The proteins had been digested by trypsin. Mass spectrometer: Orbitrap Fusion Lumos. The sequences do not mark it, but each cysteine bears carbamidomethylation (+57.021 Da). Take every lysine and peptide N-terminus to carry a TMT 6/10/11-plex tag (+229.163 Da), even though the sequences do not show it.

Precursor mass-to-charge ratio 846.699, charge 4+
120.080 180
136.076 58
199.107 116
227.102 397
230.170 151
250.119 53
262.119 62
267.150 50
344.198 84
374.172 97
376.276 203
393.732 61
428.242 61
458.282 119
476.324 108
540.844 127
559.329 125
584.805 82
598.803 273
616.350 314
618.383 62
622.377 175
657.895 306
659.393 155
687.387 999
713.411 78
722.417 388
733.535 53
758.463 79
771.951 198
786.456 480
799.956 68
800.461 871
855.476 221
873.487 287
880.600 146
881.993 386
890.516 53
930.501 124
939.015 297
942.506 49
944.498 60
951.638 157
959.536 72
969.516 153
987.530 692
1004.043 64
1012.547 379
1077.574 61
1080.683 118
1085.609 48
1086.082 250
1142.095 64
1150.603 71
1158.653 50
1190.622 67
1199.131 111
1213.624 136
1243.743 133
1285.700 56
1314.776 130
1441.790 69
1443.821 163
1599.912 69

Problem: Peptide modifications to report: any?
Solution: No, none to report.

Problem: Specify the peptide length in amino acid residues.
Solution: The peptide is 24 residues long.

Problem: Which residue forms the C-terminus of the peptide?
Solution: K (lysine).

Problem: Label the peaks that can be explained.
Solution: y(1) 376.28, y(2) 733.54, y(3) 880.60, y(4) 951.64, y(4)^2+ 476.32, y(5) 1080.68, y(5)^2+ 540.84, y(6) 1243.74, y(6)^2+ 622.38, y(7) 1314.78, y(7)^2+ 657.90, y(8) 1443.82, y(8)^2+ 722.42, y(9)^2+ 771.95, y(10) 1599.91, y(10)^2+ 800.46, y(11)^2+ 881.99, y(12)^2+ 939.02, y(13)^2+ 1012.55, y(14)^2+ 1086.08, y(15)^2+ 1150.60, y(16)^2+ 1199.13, b(2) 458.28, b(3) 559.33, b(4) 616.35, b(5) 687.39, b(6) 786.46, b(7) 873.49, b(8) 987.53, b(10) 1213.62, y(8)-H2O^2+ 713.41, y(12)-NH3^2+ 930.50, y(13)-NH3^2+ 1004.04, y(14)-NH3^2+ 1077.57, y(15)-NH3^2+ 1142.10, y(16)-NH3^2+ 1190.62, b(7)-H2O 855.48, b(8)-H2O 969.52, a(5) 659.39, a(6) 758.46, a(8) 959.54, internal PE-CO 199.11, internal PE 227.10, internal FN 262.12, internal PEF 374.17, F immonium 120.08, Y immonium 136.08, cleaved tag 230.17

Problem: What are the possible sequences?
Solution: DITGAVSNPEFFNYGVEAYEAFKK - secure

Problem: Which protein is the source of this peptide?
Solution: N-ribosyldihydronicotinamide:quinone dehydrogenase 2 (NQO2, A0ABI7XSZ0), residues 55 to 78.

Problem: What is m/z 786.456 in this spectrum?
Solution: What appears at m/z 786.456 is b(6), namely the first 6 residues (DITGAV), charge 1+.

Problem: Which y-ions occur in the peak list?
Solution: y1, y2, y3, y4, y5, y6, y7, y8, y9, y10, y11, y12, y13, y14, y15 and y16.